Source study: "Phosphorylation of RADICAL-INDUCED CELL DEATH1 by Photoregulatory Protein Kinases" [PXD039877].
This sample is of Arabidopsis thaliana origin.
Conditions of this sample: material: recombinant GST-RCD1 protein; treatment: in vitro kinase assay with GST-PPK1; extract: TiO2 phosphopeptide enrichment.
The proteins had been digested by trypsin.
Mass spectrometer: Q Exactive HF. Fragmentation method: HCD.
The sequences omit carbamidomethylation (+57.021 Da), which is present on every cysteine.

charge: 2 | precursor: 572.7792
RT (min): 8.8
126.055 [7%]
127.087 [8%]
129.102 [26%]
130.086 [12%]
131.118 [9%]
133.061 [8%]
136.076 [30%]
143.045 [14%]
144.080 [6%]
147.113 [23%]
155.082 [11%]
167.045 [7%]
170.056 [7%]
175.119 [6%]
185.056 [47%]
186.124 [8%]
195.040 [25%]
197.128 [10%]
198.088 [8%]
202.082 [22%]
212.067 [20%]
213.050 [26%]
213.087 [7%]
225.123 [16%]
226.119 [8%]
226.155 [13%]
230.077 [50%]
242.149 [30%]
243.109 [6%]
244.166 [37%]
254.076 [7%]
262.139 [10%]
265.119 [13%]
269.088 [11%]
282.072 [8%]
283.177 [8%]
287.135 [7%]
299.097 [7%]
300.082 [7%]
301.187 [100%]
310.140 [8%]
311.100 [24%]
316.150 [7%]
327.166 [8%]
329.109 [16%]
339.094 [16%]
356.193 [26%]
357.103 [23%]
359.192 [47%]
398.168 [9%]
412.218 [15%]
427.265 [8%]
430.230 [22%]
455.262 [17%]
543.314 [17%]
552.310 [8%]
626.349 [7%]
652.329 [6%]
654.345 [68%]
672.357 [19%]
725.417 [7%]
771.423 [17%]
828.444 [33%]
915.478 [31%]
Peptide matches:
  DNSGVT[Formyl]LEGPK (0.90)
Modifications: formylation on T6
Molecular formula: C47H77N13O20
Calculated monoisotopic mass: 1143.5408 Da
Mass error: +2.7 ppm
Intensity explained: 54%
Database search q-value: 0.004
Observed mass: 1143.544 Da
Residues the ladder does not order: D1-N2
Peak assignments: int(GP-CO) = 127.09, y1-H2O = 129.10, y1-NH3 = 130.09, y1 = 147.11, int(GP) = 155.08, a2 = 202.08, b2-H2O = 212.07, b2-NH3 = 213.05, y2-H2O = 226.16, b2 = 230.08, y2 = 244.17, y3-H2O = 283.18, b3-H2O = 299.10, b3-NH3 = 300.08, y3 = 301.19, b4-NH3 = 357.10, y4-H2O = 412.22, y4 = 430.23, y5 = 543.31, y6-H2O = 654.35, y6 = 672.36, y7 = 771.42, y8 = 828.44, y9 = 915.48